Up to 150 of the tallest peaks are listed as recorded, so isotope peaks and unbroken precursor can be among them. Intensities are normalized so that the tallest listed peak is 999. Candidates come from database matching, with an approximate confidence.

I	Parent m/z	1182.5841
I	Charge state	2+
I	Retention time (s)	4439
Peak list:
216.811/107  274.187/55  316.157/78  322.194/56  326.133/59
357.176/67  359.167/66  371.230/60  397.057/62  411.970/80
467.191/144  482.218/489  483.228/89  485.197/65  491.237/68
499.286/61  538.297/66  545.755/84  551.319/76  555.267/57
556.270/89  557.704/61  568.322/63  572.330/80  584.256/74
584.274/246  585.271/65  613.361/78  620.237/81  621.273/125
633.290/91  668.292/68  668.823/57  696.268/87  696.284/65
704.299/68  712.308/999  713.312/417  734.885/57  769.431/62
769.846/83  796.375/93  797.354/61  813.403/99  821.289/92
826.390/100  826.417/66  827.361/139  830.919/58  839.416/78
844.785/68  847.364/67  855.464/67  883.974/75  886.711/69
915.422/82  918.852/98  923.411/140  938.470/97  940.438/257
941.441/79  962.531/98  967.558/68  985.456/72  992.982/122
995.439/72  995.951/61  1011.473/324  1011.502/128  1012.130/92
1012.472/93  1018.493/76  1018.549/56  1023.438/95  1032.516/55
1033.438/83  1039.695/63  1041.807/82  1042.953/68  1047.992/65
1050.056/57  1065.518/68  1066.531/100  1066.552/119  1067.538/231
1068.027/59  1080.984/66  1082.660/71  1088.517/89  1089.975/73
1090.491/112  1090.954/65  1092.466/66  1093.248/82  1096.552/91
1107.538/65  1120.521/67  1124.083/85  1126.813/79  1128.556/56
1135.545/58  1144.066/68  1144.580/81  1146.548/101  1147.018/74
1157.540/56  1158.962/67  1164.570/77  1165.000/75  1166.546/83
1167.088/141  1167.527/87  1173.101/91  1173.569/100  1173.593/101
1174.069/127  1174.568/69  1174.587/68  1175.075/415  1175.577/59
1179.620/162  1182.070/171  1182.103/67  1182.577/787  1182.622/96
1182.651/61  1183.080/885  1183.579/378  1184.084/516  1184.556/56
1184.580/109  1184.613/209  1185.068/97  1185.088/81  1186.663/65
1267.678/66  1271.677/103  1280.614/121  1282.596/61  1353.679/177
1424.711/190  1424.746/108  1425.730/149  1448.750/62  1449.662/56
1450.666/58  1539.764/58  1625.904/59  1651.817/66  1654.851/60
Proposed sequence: (+57.02)-DPSQVENLASSLQLITEC(+57.02)FR
Estimated probability: 0.80
Not ruled out: D(+57.02)PSQVENLASSLQLITEC(+57.02)FR 0.05
The peaks do not settle the modification site.
Protein: Ataxin-10 (ATXN10, Q9UBB4); Protein positions: 67-86
Fragment assignments, taking the likeliest candidate: 357.176 QVE internal, 467.191 b4-H2O, 482.218 y3, 485.197 b4, 556.270 a5, 584.274 b5, 668.823 y11-NH3²⁺, 696.284 b6-NH3, 712.308 y5, 713.312 y5 iso1, 826.417 y14²⁺, 827.361 b7, 923.411 b8-NH3, 938.470 y7, 940.438 b8, 941.441 b8 iso1, 1011.473 b9, 1012.472 b9 iso1, 1066.531 y8, 1096.552 y19²⁺, 1167.527 b11-H2O, 1173.569 p-H2O²⁺, 1174.069 p-H2O²⁺ iso1, 1174.568 p-H2O²⁺ iso2, 1179.620 y9, 1182.577 p²⁺, 1183.080 p²⁺ iso1, 1183.579 p²⁺ iso2, 1184.084 p²⁺ iso3, 1280.614 b12-H2O, 1353.679 y11, 1424.711 y12, 1539.764 b14, 1651.817 y14

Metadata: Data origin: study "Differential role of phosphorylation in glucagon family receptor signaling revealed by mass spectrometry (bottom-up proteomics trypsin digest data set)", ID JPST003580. The sample was taken from Homo sapiens. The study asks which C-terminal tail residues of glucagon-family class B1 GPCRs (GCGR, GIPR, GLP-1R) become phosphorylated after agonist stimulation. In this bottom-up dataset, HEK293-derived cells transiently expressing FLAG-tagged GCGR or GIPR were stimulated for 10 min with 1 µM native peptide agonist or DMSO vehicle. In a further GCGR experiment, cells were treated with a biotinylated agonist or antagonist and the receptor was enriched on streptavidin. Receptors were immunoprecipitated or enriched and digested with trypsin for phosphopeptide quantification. Sample details: strain: FreeStyle 293-F; material: cells; treatment: vehicle (DMSO); time: 10 min. Cleaved with trypsin.